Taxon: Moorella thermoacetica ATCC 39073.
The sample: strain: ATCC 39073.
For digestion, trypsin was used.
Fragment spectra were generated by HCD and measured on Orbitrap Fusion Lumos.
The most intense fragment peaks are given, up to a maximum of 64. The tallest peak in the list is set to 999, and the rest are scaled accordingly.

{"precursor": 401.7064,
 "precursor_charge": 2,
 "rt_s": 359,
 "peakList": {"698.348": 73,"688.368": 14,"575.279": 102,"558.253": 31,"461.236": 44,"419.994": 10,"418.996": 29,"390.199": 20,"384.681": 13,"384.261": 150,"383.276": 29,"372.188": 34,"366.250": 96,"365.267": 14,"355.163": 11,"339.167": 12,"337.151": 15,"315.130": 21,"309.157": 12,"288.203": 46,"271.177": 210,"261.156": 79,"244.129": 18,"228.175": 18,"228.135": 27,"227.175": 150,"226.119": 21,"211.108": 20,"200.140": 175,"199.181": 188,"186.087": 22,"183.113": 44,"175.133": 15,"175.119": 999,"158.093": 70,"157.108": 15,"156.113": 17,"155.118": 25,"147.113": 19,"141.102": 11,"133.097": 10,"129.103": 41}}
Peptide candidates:
- NLNAENK [99%]
Chemical formula: C32H55N11O13
Backbone bonds with an ion: 6 of 6
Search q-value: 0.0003
Observed mass: 801.398 Da
Order not fixed by the main ion series: none
Ion assignments:
129.10 → y1-H2O
147.11 → y1
200.14 → a2
211.11 → b2-NH3
228.14 → b2
244.13 → y2-NH3
261.16 → y2
372.19 → y3-H2O
390.20 → y3
461.24 → y4
558.25 → y5-NH3
575.28 → y5
688.37 → y6